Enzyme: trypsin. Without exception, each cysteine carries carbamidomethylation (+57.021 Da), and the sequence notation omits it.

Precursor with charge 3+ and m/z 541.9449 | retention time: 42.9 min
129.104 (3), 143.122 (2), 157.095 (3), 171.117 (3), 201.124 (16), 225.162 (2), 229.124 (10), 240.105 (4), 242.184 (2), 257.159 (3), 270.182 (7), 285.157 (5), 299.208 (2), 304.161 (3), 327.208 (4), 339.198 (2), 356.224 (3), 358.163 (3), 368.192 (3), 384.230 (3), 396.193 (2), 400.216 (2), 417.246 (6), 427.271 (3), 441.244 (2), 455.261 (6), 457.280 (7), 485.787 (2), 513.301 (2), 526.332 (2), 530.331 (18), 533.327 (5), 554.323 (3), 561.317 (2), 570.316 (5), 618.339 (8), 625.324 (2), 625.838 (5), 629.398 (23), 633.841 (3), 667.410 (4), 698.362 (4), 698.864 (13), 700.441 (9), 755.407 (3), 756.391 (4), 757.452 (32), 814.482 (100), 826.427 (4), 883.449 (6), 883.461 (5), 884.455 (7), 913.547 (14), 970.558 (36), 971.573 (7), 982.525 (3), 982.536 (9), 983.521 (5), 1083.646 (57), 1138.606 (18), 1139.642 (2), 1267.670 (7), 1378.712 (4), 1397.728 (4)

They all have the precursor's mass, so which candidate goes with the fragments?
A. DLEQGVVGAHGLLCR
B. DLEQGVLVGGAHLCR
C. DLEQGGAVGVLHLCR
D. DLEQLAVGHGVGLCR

(A)

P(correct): 99%
Peak identities:
m/z 201.12: a2
m/z 229.12: b2
m/z 358.16: b3
m/z 561.32: y4
m/z 618.34: y5
m/z 625.32: y12-NH3²⁺
m/z 633.84: y12²⁺
m/z 698.36: y13²⁺
m/z 755.41: y6
m/z 826.43: y7
m/z 883.46: y8
m/z 982.53: y9
m/z 1138.61: y11
m/z 1378.71: y13-NH3